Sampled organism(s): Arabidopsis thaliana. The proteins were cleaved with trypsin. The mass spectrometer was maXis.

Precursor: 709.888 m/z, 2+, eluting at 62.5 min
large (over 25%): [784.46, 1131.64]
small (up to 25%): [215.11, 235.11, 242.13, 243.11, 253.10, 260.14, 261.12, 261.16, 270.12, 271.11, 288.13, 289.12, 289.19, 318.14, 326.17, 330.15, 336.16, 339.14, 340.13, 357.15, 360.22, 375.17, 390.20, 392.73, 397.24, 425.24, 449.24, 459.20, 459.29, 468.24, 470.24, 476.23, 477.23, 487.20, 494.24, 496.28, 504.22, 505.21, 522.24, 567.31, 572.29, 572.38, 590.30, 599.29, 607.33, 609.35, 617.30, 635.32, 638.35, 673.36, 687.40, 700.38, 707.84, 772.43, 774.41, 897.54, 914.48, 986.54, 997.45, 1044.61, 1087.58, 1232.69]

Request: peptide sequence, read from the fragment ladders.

Neutral precursor mass: 1417.761 Da, from m/z 709.888 at charge 2+.

y ladder, starting at 19.018 for water plus a proton, read from the C-terminus:
y(n) 289.19: +270.17 = an open gap
y(n) 360.22: +71.03 = A
y(n) 459.29: +99.07 = V
y(n) 572.38: +113.09 = L/I
y(n) 687.40: +115.02 = D
y(n) 784.46: +97.06 = P
y(n) 897.54: +113.08 = L/I
y(n) 1044.61: +147.07 = F
y(n) 1131.64: +87.03 = S
y(n) 1232.69: +101.05 = T
Remaining mass between the last y ion and MH+: 186.08 = W

b series (read from the N-terminus; start 1.007, a proton):
b2 288.13: +287.12 = tentatively M + R, or T + W, order unknown
b3 375.17: +87.04 = S
b4 522.24: +147.07 = F
b5 635.32: +113.08 = L/I

From these steps alone: WTSFLPDLVA[270.17]. I and L are not distinguished.

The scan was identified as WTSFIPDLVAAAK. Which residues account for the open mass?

AAK weighs 270.169, for the gap of 270.17.
The peptide's calculated mass is 1417.761 Da.

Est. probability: 0.99
Fragment annotation:
  235.11 SF internal
  260.14 a2
  261.16 FI internal
  270.12 b2-H2O
  288.13 b2
  289.19 y3
  318.14 TSF-H2O internal
  326.17 IPD internal
  336.16 TSF internal
  357.15 b3-H2O
  360.22 y4
  375.17 b3
  392.73 y8²⁺
  425.24 PDLV internal
  449.24 TSFI internal
  459.29 y5
  494.24 a4
  496.28 PDLVA internal
  504.22 b4-H2O
  522.24 b4
  567.31 PDLVAA internal
  572.38 y6
  607.33 a5
  635.32 b5
  687.40 y7
  784.46 y8
  897.54 y9
  1044.61 y10
  1131.64 y11
  1232.69 y12